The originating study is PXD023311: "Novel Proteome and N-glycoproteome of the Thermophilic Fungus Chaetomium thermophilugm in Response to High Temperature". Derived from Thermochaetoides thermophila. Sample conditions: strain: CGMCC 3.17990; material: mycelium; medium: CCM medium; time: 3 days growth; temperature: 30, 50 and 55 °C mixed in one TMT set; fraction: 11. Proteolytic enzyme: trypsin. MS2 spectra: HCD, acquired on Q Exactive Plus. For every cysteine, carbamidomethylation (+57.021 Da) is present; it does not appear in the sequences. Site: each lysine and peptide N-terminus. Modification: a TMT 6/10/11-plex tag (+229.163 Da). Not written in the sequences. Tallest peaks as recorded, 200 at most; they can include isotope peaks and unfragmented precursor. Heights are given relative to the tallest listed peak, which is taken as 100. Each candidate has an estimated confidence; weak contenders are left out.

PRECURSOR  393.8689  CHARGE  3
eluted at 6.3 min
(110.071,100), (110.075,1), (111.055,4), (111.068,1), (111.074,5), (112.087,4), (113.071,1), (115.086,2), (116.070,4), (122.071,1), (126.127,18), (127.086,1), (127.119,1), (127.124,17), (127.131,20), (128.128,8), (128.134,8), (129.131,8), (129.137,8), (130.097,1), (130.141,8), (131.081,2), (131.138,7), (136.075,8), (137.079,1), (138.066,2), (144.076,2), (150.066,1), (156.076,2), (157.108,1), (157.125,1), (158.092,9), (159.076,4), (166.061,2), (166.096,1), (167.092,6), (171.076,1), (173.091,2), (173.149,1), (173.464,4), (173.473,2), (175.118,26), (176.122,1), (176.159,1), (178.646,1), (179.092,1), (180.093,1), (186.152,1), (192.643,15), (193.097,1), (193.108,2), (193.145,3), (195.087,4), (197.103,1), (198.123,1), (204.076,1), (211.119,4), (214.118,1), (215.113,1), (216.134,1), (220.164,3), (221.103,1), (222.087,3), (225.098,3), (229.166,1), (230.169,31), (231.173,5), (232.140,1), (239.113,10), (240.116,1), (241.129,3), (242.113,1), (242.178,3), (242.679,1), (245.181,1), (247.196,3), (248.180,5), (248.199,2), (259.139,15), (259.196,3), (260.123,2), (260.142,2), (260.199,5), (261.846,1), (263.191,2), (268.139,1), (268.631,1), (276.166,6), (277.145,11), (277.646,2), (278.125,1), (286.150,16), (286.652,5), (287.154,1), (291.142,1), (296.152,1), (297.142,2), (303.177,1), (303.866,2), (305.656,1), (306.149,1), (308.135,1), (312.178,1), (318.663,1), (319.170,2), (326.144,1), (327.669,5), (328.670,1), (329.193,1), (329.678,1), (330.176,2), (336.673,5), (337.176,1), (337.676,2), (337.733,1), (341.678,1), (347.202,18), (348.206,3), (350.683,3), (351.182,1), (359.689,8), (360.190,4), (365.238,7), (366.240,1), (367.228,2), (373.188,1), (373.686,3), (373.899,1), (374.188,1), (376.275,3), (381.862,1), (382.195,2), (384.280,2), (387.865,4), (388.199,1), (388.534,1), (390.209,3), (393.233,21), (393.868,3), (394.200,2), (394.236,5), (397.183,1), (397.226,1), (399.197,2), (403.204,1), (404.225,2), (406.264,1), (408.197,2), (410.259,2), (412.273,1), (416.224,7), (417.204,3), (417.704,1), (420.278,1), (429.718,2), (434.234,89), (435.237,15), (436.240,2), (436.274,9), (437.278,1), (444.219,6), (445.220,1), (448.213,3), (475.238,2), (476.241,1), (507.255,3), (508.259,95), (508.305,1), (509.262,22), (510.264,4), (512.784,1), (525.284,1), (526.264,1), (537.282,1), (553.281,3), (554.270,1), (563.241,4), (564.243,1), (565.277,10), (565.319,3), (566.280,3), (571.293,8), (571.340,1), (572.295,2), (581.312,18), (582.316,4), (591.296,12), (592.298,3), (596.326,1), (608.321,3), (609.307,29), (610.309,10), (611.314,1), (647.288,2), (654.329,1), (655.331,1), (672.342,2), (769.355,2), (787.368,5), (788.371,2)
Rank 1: YDTHSATR (99%)
Mods: only the fixed ones; Elemental formula: C47[13C]4H79N14[15N]O17; Calculated monoisotopic mass: 1178.5883 Da; Precursor error: -2.9 ppm; Explained intensity: 75%; Backbone bonds with an ion: 7 of 7; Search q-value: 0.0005; From protein: Uncharacterized protein (CTHT_0023170, G0S4Q6); Taxon: Chaetomium thermophilum; Order taken from the database: none
Peak annotations: 175.118: y1+, 276.166: y2+, 347.202: y3+, 434.234: y4+, 571.293: y5+, 286.150: y5++, 672.342: y6+, 336.673: y6++, 787.368: y7+, 508.259: b2+, 609.307: b3+, 373.686: b4++, 417.204: b5++, 157.108: y1-H2O+, 158.092: y1-NH3+, 259.139: y2-NH3+, 329.193: y3-H2O+, 330.176: y3-NH3+, 416.224: y4-H2O+, 553.281: y5-H2O+, 554.270: y5-NH3+, 277.145: y5-H2O++, 654.329: y6-H2O+, 327.669: y6-H2O++, 769.355: y7-H2O+, 591.296: b3-H2O+, 408.197: b5-H2O++, 365.238: a1+, 581.312: a3+, 387.865: parent-H2O+++, 393.868: parent+++, 131.081: internal SA-CO, 159.076: internal SA, 173.091: internal AT, 197.103: internal HS-CO, 211.119: internal TH-CO, 221.103: internal TH-H2O, 225.098: internal HS, 239.113: internal TH, 242.113: internal SAT-H2O, 260.123: internal SAT, 308.135: internal THS-H2O, 326.144: internal THS, 397.183: internal THSA, 110.071: immonium H, 112.087: immonium R-NH3, 136.075: immonium Y, 230.169: whole tag, 126.127: tag reporter, 127.119: tag reporter, 127.124: tag reporter, 127.131: tag reporter, 128.128: tag reporter, 128.134: tag reporter, 129.131: tag reporter, 129.137: tag reporter, 130.141: tag reporter, 131.138: tag reporter, 137.079: immonium Y isotope, 176.122: y1+ isotope, 231.173: whole tag isotope, 240.116: internal TH isotope, 260.142: y2-NH3+ isotope, 277.646: y5-H2O++ isotope, 286.652: y5++ isotope, 287.154: y5++ 2nd isotope, 337.176: y6++ isotope, 348.206: y3+ isotope, 366.240: a1+ isotope, 374.188: b4++ isotope, 388.199: parent-H2O+++ isotope, 388.534: parent-H2O+++ 2nd isotope, 394.200: parent+++ isotope, 417.704: b5++ isotope, 435.237: y4+ isotope, 436.240: y4+ 2nd isotope, 509.262: b2+ isotope, 510.264: b2+ 2nd isotope, 572.295: y5+ isotope, 582.316: a3+ isotope, 592.298: b3-H2O+ isotope, 610.309: b3+ isotope, 611.314: b3+ 2nd isotope, 788.371: y7+ isotope